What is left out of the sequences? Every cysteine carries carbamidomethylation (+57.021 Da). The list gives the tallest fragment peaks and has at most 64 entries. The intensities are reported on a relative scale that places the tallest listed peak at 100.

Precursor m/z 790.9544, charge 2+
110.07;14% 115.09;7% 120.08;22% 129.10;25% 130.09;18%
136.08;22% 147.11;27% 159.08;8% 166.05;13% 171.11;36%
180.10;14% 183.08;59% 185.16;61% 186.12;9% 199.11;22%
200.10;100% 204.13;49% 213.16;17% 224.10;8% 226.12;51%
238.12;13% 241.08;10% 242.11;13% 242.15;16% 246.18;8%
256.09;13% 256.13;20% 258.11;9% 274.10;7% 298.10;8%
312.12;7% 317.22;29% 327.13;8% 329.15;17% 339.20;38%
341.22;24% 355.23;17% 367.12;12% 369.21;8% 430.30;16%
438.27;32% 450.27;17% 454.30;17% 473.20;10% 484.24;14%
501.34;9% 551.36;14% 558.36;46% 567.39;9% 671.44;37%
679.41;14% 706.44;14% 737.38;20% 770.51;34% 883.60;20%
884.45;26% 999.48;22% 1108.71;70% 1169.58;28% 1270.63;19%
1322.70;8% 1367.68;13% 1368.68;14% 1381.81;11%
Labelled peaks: {"y1-H2O": 129.10, "y1-NH3": 130.09, "y1": 147.11, "int. IG": 171.11, "b2-NH3": 183.08, "int. IV-CO": 185.16, "y2-H2O": 186.12, "b2": 200.10, "y2": 204.13, "int. IV": 213.16, "int. GSP-H2O": 224.10, "int. PQ": 226.12, "int. GSP": 242.11, "int. QI": 242.15, "int. EGS-H2O": 256.09, "int. QE": 258.11, "int. EGS": 274.10, "b3-NH3": 312.12, "y3": 317.22, "b3": 329.15, "int. PQI": 339.20, "int. QIV": 341.22, "int. IGAL": 355.23, "y4": 430.30, "int. PQIV": 438.27, "int. QIVI": 454.30, "b5": 473.20, "y5": 501.34, "int. PQIVI": 551.36, "y6": 558.36, "y7": 671.44, "y8": 770.51, "y9": 883.60, "y11": 1108.71, "y14": 1381.81}
Proposed peptide: AQEGSPQIVIGALIGK - very strong
Monoisotopic mass: 1579.8934 Da
Share of listed intensity explained: 69%
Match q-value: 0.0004
From protein: COP9 signalosome complex subunit 6 (LOC118262675, A0A2H1WXD9)
Residues: 74-89
Protein's organism: Spodoptera frugiperda
Precursor neutral mass: 1579.894 Da
Order not fixed by the main ion series: A1-Q2, G4-S5, P6-Q7

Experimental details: The study covers Spodoptera frugiperda and Trichoplusia ni. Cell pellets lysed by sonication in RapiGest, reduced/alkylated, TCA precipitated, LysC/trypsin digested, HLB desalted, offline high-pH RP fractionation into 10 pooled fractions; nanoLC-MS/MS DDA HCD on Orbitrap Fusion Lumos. Conditions of this sample: strain: Sf21; material: cells; extract: tryptic peptides, high pH reversed-phase prefractionated; method: MaxQuant Andromeda peak list, HCD FTMS. Digestion: trypsin. Where isotope peaks gave a fragment's charge, it was converted to its singly charged m/z.